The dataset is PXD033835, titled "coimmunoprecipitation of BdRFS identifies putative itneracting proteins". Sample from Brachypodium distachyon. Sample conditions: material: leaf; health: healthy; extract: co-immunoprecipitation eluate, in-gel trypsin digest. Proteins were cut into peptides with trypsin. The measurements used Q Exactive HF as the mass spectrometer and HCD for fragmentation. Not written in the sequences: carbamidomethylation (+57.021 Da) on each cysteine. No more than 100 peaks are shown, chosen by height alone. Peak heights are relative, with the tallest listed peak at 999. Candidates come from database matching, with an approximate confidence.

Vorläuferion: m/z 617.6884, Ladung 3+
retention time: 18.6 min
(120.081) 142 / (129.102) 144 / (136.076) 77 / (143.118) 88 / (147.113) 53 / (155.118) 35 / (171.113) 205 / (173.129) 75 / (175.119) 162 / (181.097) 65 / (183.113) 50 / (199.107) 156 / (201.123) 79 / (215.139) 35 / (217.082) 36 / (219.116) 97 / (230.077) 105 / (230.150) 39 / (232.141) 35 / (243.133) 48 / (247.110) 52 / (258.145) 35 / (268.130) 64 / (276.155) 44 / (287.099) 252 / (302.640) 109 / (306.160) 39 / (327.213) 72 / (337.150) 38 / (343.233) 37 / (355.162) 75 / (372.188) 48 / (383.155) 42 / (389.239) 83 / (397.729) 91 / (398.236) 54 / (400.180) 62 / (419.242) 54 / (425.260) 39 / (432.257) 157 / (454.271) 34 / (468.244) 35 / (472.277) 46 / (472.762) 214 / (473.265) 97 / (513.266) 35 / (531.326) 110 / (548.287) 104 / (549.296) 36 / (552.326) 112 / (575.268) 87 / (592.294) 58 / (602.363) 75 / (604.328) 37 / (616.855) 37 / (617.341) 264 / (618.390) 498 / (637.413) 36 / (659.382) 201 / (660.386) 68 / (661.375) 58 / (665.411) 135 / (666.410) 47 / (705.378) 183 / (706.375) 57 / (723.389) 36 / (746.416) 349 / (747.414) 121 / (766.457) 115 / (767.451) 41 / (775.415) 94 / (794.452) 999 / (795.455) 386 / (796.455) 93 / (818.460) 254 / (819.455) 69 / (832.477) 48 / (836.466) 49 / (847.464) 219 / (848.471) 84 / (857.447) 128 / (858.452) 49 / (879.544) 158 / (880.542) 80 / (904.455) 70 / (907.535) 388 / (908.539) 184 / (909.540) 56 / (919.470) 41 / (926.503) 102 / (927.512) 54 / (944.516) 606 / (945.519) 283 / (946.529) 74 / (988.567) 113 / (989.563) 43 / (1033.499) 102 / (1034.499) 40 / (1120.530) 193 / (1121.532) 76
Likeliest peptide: VARPGAIEIPTSGAVTVGR
Assignment confidence: 99%
Lower-ranked matches: none close
Calculated monoisotopic mass: 1850.0374 Da
Precursor error: +3.2 ppm
Protein match: FHA domain-containing protein (LOC100835270, I1INP0)
Residues: 98-116
Species: Brachypodium distachyon
Assignments: 143.118 is a2, 171.113 is b2, 173.129 is VT-CO internal, 175.119 is y1, 181.097 is PT-H2O internal, 183.113 is VT-H2O internal, 199.107 is PT internal, 201.123 is VT internal, 215.139 is IE-CO internal, 232.141 is y2, 243.133 is IE internal, 258.145 is TVG internal, 327.213 is b3, 397.729 is b8++, 432.257 is y4, 454.271 is b9++, 468.244 is PGAIE internal, 472.762 is y10++, 473.265 is y10++ M+1, 513.266 is PTSGAV internal, 531.326 is y5, 552.326 is b6, 602.363 is y6, 637.413 is a7, 659.382 is y7, 660.386 is y7 M+1, 665.411 is b7, 666.410 is b7 M+1, 746.416 is y8, 747.414 is y8 M+1, 766.457 is a8, 794.452 is b8, 795.455 is b8 M+1, 796.455 is b8 M+2, 847.464 is y9, 848.471 is y9 M+1, 879.544 is a9, 880.542 is a9 M+1, 907.535 is b9, 908.539 is b9 M+1, 909.540 is b9 M+2, 926.503 is y10-H2O, 927.512 is y10-H2O M+1, 944.516 is y10, 945.519 is y10 M+1, 946.529 is y10 M+2